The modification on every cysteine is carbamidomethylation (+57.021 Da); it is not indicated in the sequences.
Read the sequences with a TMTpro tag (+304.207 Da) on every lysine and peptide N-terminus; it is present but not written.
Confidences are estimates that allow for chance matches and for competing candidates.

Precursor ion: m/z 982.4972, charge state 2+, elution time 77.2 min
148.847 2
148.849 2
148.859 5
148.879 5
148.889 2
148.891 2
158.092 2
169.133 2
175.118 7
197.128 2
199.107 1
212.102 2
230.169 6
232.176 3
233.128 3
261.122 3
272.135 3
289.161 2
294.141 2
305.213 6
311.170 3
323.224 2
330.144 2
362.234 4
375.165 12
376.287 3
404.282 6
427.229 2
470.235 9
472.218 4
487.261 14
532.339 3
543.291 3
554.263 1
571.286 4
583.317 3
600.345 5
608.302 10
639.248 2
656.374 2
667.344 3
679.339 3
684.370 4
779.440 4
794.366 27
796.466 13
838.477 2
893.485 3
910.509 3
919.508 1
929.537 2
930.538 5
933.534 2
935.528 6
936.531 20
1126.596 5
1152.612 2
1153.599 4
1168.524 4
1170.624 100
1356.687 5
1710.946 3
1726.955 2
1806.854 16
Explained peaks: 175.118 -> y1 +R | 289.161 -> y2 +N | 487.261 -> y4 +PT | 600.345 -> y5 +L | 796.466 -> y7 +PV | 910.509 -> y8 +N | 1170.624 -> y10 +PY | 1356.687 -> y12 +AD | 362.234 -> b1 +G | 608.302 -> b3 +MD | 679.339 -> b4 +A | 794.366 -> b5 +D | 1168.524 -> b8 +PYN | 158.092 -> y1-NH3 | 272.135 -> y2-NH3 | 470.235 -> y4-NH3 | 583.317 -> y5-NH3 | 779.440 -> y7-NH3 | 893.485 -> y8-NH3 | 1152.612 -> y10-H2O | 1153.599 -> y10-NH3 | 169.133 -> int(PV-CO) | 197.128 -> int(PV) | 199.107 -> int(PT) | 212.102 -> int(NP) | 233.128 -> int(PY-CO) | 261.122 -> int(PY) | 311.170 -> int(NPV) | 375.165 -> int(PYN) | 472.218 -> int(PYNP) | 571.286 -> int(PYNPV) | 684.370 -> int(PYNPVL) | 305.213 -> cleaved tag
First choice: GMDADPYNPVLPTNR
Certainty: 99%
Other candidates: none
Mods: only the fixed ones; Theoretical neutral mass: 1962.9794 Da; Matched intensity: 69%; Bond coverage: 10 of 14; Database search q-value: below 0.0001; Protein's organism: Mus musculus

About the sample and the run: Derived from Mus musculus. Recorded for this sample: material: chondrocytes; extract: total protein (unenriched); fraction: 09. Proteolysis: trypsin. Run on Orbitrap Fusion Lumos.